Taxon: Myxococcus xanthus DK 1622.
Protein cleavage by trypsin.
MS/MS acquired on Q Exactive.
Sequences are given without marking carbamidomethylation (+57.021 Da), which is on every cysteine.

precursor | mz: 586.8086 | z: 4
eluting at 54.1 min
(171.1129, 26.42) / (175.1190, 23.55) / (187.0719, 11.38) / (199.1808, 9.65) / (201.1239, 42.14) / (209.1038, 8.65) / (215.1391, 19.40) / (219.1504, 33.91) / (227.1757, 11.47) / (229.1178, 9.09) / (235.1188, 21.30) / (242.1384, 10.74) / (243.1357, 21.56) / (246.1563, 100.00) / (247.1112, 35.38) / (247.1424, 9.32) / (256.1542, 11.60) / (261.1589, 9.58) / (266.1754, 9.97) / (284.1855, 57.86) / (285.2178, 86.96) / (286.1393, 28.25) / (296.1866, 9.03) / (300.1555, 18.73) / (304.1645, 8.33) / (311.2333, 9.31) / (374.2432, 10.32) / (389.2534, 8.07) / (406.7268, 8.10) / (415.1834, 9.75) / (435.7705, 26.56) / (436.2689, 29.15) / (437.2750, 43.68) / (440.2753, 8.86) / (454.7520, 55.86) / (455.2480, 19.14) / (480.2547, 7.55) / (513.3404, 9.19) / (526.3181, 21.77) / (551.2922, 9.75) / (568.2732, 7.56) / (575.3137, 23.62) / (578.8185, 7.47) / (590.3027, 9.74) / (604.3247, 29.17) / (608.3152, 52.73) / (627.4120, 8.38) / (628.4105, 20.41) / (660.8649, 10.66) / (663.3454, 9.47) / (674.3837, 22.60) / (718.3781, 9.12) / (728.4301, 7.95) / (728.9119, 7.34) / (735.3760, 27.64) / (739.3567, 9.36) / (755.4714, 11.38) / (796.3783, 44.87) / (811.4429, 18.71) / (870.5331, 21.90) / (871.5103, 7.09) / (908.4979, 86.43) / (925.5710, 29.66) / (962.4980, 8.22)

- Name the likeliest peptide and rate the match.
  AHGTLAGMGLDLGELPHVTIDAR
Conf.: 0.99

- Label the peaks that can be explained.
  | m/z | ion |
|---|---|
| 175.1190 | y1 |
| 209.1038 | b2 |
| 246.1563 | y2 |
| 286.1393 | internal GLD |
| 300.1555 | internal LGE |
| 415.1834 | internal DLGE |
| 454.7520 | y8(2+) |
| 480.2547 | b5 |
| 551.2922 | b6 |
| 575.3137 | y5 |
| 590.3027 | b7-H2O |
| 604.3247 | y11(2+) |
| 608.3152 | b7 |
| 660.8649 | y12(2+) |
| 663.3454 | internal PHVTID |
| 674.3837 | y6 |
| 718.3781 | y13(2+) |
| 739.3567 | b8 |
| 796.3783 | b9 |
| 811.4429 | y7 |
| 908.4979 | y8 |
Likely co-fragmented peptide: VFGIIEPVLGK [z=2] - b2 247.1424, b3 304.1645, y5 513.3404, y7 755.4714, y9 925.5710